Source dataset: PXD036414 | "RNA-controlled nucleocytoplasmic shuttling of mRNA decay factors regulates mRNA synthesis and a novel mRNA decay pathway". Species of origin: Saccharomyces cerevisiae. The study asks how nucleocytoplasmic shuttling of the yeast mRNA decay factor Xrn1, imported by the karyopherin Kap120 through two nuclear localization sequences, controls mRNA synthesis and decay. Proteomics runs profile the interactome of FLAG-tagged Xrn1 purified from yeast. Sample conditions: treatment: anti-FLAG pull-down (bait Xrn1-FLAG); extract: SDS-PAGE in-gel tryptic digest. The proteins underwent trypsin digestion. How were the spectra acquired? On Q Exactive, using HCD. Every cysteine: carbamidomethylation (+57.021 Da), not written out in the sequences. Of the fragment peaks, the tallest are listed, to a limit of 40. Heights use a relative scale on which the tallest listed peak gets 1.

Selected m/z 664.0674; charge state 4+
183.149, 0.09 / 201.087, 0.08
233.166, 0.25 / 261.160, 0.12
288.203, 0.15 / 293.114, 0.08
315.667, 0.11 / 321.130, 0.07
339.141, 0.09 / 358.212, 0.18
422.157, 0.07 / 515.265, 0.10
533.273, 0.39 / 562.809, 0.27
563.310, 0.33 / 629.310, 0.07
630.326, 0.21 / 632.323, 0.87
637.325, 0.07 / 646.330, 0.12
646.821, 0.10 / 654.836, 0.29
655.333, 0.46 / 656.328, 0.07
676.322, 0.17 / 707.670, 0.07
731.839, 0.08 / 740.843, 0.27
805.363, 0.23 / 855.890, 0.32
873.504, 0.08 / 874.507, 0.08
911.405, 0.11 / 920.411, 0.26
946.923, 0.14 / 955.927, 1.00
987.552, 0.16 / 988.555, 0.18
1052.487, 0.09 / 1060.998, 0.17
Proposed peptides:
* LFGTNPIAETEESGNEKEEESSKK (0.90)
Mods: none
Formula: C111H177N29O46
Theoretical neutral mass: 2652.2402 Da
Error: +0.1 ppm
Share of listed intensity explained: 50%
Bonds covered: 9 of 23
Protein's organism: Saccharomyces cerevisiae
Observed mass: 2652.240 Da
Order not shown by the fragments: L1-F2, G3-N5, S13-K24
Identified fragments: y17^2+ 955.927; b5 533.273; y15^2+ 855.890; y13^2+ 740.843; y16^2+ 920.411; a2 233.166; y14^2+ 805.363; b6 630.326; y19^2+ 1060.998; y12^2+ 676.322; y17-18^2+ 946.923; b2 261.160; y16-18^2+ 911.405; b5-18 515.265; y19-17^2+ 1052.487; int(AE) 201.087; y13-18^2+ 731.839; y19^3+ 707.670